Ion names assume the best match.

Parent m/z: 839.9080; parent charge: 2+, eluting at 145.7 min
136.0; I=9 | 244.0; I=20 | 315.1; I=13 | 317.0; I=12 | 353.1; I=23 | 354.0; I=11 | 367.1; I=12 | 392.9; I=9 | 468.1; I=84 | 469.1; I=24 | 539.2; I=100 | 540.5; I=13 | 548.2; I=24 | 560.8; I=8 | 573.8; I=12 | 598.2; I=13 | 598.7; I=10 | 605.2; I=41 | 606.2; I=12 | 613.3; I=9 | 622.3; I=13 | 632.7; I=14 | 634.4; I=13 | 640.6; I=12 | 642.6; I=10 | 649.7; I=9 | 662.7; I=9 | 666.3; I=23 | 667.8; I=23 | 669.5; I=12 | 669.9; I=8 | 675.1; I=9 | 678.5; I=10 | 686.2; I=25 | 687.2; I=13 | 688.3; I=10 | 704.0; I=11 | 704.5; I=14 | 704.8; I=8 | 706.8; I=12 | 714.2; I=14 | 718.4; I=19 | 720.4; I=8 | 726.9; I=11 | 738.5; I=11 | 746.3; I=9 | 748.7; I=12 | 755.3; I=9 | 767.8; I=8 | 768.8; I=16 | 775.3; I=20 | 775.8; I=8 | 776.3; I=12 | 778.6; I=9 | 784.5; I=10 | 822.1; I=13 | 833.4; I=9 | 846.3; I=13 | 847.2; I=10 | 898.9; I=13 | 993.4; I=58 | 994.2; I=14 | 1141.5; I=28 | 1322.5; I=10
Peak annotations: 548.2 is y5, 605.2 is y6 +G, 775.3 is y8 +AV, 846.3 is y9 +A, 993.4 is y10 +F, 784.5 is y15(2+), 353.1 is b3 +[Gln->pyro-Glu]-QIQ, 468.1 is b4 +D, 539.2 is b5 +A, 686.2 is b6 +F, 833.4 is b7 +F, 469.1 is b4+i, 606.2 is y6+i, 687.2 is b6+i, 994.2 is y10+i
Proposed peptide: [Gln->pyro-Glu]-QIQDAFFAAVGGTNEK
ID confidence: 99%
Competing matches: none close
Elemental formula: C75H111N19O25
Calculated monoisotopic mass: 1677.7999 Da
Explained intensity: 44%
Protein match: Branched-chain-amino-acid aminotransferase (ilvE, Q0KE61)
Taxon: Cupriavidus necator

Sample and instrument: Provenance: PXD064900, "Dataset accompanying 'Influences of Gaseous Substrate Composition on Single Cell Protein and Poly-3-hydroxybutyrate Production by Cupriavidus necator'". Organism of origin: Cupriavidus necator H16. Cupriavidus necator was grown in bioreactors on different H2:CO2 gas ratios (1:1, 3:1, 8:1) to study single cell protein and PHB production. Cell pellets were sampled on days 0, 1 and 7 for label-free proteomics to compare protein expression across gas ratios and time. Cell lysis and trypsin digestion by pressure cycling; nanoLC 240 min on Ultimate 3000 with Orbitrap Fusion Lumos, data-dependent OT-IT acquisition; label-free quantification in Proteome Discoverer. Conditions of this sample: strain: H16 (ATCC 17699); material: cell pellet; medium: defined minimal medium DSM 55 modified. The digesting enzyme was trypsin. The instrument used was Orbitrap Fusion Lumos. Low-resolution MS/MS; allow 0.5 m/z on fragment masses.